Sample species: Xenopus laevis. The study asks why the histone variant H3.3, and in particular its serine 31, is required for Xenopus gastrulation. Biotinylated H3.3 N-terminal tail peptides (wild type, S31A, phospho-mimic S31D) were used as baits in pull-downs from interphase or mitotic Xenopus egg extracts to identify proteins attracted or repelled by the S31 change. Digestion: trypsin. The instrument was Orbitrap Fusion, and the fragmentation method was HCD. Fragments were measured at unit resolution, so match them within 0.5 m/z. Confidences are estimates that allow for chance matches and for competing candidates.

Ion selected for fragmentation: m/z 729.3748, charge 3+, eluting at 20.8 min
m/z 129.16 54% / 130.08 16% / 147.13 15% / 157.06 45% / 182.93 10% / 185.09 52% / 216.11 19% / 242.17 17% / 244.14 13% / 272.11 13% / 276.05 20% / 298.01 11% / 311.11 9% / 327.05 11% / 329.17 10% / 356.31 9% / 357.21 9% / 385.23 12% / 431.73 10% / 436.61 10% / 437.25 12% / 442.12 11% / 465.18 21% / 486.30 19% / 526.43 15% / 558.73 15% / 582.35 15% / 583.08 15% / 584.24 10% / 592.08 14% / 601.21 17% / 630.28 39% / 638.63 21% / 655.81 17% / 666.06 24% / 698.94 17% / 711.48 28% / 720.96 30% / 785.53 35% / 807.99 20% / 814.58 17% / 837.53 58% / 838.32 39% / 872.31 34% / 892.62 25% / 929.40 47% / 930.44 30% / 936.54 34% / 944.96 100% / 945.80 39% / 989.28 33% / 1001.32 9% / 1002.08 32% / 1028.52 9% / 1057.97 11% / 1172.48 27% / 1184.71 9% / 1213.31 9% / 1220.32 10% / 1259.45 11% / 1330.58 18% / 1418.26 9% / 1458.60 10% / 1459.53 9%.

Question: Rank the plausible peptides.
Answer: LALSQSQQASGSVGPAGKNEEK
Match probability: 99%

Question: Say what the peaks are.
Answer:
147.13,y1+
157.06,a2+
185.09,b2+
276.05,y2+
298.01,b3+
385.23,b4+
436.61,y8++
465.18,y9++
558.73,y11++ or y17+++
601.21,y18+++
630.28,y13++
666.06,y14++
720.96,y15-H2O++
837.53,y17++
872.31,y8+
929.40,y9+
930.44,y9+ iso1
944.96,y19++
1001.32,y20++
1028.52,y10+
1172.48,y12+
1259.45,y13+
1330.58,y14+
1458.60,y15+
1459.53,y15+ iso1

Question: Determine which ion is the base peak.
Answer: m/z 944.96 represents y19++, namely the last 19 residues (SQSQQASGSVGPAGKNEEK), charge 2+.

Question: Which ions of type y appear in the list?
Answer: y1, y2, y8, y9, y10, y12, y13, y14, y15, y17, y18, y19 and y20.

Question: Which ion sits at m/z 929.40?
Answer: The ion at m/z 929.40 is y9+, corresponding to the last 9 residues (GPAGKNEEK), charge 1+.

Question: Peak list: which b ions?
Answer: b2, b3 and b4.